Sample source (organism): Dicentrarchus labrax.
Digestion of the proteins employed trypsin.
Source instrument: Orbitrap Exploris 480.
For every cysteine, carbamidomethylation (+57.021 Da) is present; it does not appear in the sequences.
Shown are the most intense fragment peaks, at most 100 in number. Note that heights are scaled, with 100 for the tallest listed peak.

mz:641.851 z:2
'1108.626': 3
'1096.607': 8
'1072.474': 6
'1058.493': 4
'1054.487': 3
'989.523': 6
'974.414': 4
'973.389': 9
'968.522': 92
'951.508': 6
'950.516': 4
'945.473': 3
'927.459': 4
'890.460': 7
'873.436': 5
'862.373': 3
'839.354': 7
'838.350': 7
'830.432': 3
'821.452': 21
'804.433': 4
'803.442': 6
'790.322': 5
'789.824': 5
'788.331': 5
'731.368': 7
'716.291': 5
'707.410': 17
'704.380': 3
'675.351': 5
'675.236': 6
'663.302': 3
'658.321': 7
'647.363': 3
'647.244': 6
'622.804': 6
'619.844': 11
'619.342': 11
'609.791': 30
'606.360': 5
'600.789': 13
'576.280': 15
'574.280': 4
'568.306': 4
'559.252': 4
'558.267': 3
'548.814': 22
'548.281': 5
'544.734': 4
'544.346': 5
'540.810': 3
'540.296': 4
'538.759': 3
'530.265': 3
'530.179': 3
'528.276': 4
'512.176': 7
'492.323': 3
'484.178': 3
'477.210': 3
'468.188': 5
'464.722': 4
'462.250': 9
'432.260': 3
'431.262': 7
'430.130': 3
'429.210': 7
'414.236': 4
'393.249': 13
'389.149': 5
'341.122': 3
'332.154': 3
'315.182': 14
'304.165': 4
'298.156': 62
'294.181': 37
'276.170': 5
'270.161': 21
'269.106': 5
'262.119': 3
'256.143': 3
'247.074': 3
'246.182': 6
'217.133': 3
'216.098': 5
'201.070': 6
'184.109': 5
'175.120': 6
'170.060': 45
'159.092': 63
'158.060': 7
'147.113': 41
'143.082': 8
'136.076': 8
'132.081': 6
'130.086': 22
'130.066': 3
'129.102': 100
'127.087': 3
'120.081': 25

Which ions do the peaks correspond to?
imm F (120.081), y1-H2O (129.102), y1-NH3 (130.086), y1 (147.113), imm W (159.092), internal NT (216.098), internal FN (262.119), y2-H2O (276.170), y2 (294.181), b2-NH3 (298.156), b2 (315.182), y3 (393.249), internal TNVV (414.236), internal NTNV (429.210), b3 (462.250), internal FNTN (477.210), y4 (492.323), y9-NH3(2+) (540.296), y9(2+) (548.814), y5 (606.360), y6 (707.410), y7-H2O (803.442), y7-NH3 (804.433), y7 (821.452), b7-NH3 (873.436), b7 (890.460), y8-H2O (950.516), y8 (968.522), b8 (989.523), y9 (1096.607)

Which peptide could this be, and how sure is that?
WKFNTNVVFK
Confidence in the match: 0.99

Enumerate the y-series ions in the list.
y1, y2, y3, y4, y5, y6, y7, y8 and y9.

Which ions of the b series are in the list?
b2, b3, b7 and b8.

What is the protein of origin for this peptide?
Biotinidase (A0A8C4ELY3), residues 184 to 193.

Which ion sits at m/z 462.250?
At m/z 462.250 the ion is b3, which denotes the first 3 residues (WKF), charge 1+.